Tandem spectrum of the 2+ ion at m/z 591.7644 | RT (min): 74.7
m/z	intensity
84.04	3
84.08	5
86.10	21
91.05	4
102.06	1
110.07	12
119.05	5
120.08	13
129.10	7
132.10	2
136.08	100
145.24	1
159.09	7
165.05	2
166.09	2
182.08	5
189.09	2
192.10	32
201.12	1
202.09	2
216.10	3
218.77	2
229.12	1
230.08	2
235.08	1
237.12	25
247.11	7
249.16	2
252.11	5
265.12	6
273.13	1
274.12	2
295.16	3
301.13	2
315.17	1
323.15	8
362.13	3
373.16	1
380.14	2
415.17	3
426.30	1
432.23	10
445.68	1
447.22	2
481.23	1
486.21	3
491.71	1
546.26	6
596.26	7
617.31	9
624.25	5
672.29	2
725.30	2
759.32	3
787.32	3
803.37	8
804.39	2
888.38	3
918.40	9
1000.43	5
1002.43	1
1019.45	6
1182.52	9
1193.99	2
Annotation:
- y1 +L, 132.10
- y2 +Y, 295.16
- y3 +H, 432.23
- y4 +N, 546.26
- y5 +A, 617.31
- y6 +W, 803.37
- y7 +D, 918.40
- y8 +T, 1019.45
- b2 +YT, 265.12
- b3 +D, 380.14
- b7, 888.38
- y8-NH3, 1002.43
- b2-H2O, 247.11
- b3-H2O, 362.13
- a2, 237.12
- prec, 1182.52
- internal NH, 252.11
- internal HY-CO, 273.13
- internal HY, 301.13
- internal NHY, 415.17
- internal ANHY, 486.21
- imm. L/I, 86.10
- imm. H, 110.07
- imm. Y, 136.08
- imm. W, 159.09
Best candidate: YTDWANHYL, 99%
Elemental formula: C56H71N13O16; Intensity explained: 64%; Backbone bonds with an ion: 8 of 8; Measured neutral mass: 1181.514 Da; Stretches of unproven order: none

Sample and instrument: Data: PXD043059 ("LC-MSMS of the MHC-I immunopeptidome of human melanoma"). The specimen is from Homo sapiens. Experimental condition: extract: MHC class I immunoprecipitated peptides. No digest: the peptides were measured without adding a protease. Which instrument? orbitrap.